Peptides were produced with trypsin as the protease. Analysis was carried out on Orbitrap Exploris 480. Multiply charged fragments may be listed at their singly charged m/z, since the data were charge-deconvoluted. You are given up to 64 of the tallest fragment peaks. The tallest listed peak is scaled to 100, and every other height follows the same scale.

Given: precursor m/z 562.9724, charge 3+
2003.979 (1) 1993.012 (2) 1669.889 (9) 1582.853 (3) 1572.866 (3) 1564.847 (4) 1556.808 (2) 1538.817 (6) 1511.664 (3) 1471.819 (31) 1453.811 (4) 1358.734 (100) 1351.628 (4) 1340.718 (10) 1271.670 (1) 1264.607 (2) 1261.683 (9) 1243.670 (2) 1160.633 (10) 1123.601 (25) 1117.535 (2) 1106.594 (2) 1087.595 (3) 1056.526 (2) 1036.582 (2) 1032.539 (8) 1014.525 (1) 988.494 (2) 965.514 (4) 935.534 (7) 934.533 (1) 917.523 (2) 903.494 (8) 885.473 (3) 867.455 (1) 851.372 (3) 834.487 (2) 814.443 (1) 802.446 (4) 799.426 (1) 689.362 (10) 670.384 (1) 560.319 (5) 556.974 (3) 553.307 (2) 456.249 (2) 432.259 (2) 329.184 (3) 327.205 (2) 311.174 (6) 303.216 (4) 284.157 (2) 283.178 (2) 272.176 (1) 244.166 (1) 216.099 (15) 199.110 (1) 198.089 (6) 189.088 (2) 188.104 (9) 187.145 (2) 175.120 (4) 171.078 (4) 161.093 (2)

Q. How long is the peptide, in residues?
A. Its length is 14 residues.

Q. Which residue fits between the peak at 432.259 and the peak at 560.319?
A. Taking the difference yields 128.060, in agreement with glutamine (Q), residue mass 128.059.

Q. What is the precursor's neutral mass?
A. It comes to 1685.895 Da, via (m/z − 1.00728) × 3.

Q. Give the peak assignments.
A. y1 at 175.120, a2 at 188.104, b2-H2O at 198.089, PT internal at 199.110, b2 at 216.099, y2 at 303.216, b3-H2O at 311.174, PTK internal at 327.205, b3 at 329.184, y3 at 432.259, PTKE internal at 456.249, prec-H2O+++ at 556.974, y4 at 560.319, PTKETI internal at 670.384, y5 at 689.362, y6 at 802.446, b8-H2O at 867.455, b8 at 885.473, y7 at 903.494, y8-H2O at 1014.525, y8 at 1032.539, y9 at 1160.633, y10-H2O at 1243.670, y10 at 1261.683, y11-H2O at 1340.718, y11 at 1358.734, y12-H2O at 1453.811, y12 at 1471.819, y13 at 1572.866

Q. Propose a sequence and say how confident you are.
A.
1) NTLPTKETIEQEKR - confident

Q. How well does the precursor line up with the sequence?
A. Error in ppm: +0.3 (calculated m/z 562.9722).

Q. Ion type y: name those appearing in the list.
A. y1, y2, y3, y4, y5, y6, y7, y8, y9, y10, y11, y12 and y13.